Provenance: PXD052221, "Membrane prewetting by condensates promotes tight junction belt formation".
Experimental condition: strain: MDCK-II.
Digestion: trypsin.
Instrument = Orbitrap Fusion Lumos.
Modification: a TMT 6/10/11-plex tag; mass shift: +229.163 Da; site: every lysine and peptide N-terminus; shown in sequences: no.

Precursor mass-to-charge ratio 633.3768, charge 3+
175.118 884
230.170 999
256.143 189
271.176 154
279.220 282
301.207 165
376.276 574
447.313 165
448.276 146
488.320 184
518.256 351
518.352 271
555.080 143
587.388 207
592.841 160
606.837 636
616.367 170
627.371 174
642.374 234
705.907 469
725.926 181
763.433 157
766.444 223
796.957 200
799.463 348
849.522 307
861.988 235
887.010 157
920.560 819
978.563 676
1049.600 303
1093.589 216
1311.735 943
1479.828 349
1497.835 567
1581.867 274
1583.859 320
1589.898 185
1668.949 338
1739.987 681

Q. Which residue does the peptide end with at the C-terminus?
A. Arginine (R).

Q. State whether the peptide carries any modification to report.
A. No, there is none to report.

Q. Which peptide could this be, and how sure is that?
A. {"AFKDEYVVSLIR": 0.99}

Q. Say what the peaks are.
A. 175.118 (y1); 488.320 (y4); 587.388 (y5); 849.522 (y7); 978.563 (y8); 1093.589 (y9); 725.926 (y10^2+); 799.463 (y11^2+); 301.207 (b1); 448.276 (b2); 920.560 (b4); 1049.600 (b5); 606.837 (b6^2+); 1311.735 (b7); 705.907 (b8^2+); 1497.835 (b9); 271.176 (y2-17); 1479.828 (b9-18); 796.957 (b10-18^2+); 627.371 (precursor-18^3+); 230.170 (whole tag)

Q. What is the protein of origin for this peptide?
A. Large ribosomal subunit protein mL39 (MRPL39, A0A8C0NUJ9), residues 157 to 168.